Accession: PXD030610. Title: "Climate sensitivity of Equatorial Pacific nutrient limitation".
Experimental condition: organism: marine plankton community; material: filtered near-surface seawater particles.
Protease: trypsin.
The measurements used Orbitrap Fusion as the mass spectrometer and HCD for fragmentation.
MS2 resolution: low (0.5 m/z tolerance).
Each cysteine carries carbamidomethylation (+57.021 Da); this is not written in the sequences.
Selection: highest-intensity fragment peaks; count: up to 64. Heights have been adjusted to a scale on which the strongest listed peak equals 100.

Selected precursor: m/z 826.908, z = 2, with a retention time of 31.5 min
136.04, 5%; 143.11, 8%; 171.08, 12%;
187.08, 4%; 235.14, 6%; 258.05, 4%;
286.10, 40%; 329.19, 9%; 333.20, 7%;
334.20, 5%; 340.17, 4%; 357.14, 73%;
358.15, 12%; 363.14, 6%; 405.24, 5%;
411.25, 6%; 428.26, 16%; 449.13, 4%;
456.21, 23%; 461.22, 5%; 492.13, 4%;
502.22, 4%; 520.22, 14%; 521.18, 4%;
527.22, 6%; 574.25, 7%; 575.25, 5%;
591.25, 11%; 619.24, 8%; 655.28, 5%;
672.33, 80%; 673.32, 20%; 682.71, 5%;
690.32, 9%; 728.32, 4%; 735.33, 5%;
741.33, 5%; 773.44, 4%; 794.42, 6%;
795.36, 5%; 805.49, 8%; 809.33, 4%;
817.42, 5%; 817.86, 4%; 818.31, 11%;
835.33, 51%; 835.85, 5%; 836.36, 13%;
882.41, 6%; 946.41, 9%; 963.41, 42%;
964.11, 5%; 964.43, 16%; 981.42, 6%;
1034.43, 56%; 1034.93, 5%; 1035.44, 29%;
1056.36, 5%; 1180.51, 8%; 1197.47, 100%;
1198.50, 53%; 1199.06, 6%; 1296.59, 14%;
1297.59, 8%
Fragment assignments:
| m/z | ion |
|---|---|
| 333.20 | y3 +TGR |
| 461.22 | y5 +GA |
| 575.25 | y6 +N |
| 672.33 | y7 +P |
| 835.33 | y8 +Y |
| 963.41 | y9 +Q |
| 1034.43 | y10 +A |
| 1197.47 | y11 +Y |
| 1296.59 | y12 +V |
| 171.08 | b2 +AV |
| 286.10 | b3 +D |
| 357.14 | b4 +A |
| 456.21 | b5 +V |
| 619.24 | b6 +Y |
| 690.32 | b7 +A |
| 981.42 | b9 +QY |
| 655.28 | y7-NH3 |
| 817.42 | y8-H2O |
| 946.41 | y9-NH3 |
| 1180.51 | y11-NH3 |
| 143.11 | a2 |
| 258.05 | a3 |
| 329.19 | a4 |
| 428.26 | a5 |
| 591.25 | a6 |
| 817.86 | precursor-H2O++ |
| 136.04 | imm. Y |
| 358.15 | b4 13C |
| 673.32 | y7 13C |
| 1198.50 | y11 13C |
| 1297.59 | y12 13C |
First choice: AVDAVYAQYPNGATGR, almost certain, 99%
Elemental formula: C72H109N21O24 | Matched intensity: 76% | Cleavages seen: 11 of 15 | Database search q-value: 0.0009 | Neutral mass: 1651.801 Da | Order taken from the database: A1-V2, G12-A13, T14-R16